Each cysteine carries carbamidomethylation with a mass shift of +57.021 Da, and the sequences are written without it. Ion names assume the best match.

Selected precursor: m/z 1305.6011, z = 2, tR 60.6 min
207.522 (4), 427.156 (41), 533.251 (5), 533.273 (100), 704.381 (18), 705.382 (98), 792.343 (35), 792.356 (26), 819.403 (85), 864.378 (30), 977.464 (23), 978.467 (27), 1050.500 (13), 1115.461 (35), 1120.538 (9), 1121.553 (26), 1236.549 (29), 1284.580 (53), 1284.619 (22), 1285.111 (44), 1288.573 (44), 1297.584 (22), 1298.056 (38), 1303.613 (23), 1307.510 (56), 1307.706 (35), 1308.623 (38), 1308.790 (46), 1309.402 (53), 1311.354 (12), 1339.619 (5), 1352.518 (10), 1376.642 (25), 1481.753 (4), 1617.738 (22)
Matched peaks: 533.27 [y4] | 704.38 [y5 +K[Carbamyl]] | 819.40 [y6 +D] | 977.46 [y8 +SA] | 1376.64 [y12] | 792.36 [b8] | 978.47 [y8 M+1]
Peptide: YSNDGAALAELEEQAASADK[Carbamyl]PNFR (confidence 40%)

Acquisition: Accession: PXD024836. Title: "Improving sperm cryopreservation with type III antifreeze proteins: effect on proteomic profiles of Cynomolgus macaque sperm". The sample: organism: Macaca fascicularis; material: sperm. Digestion of the proteins employed trypsin. Acquisition was done on timsTOF Pro.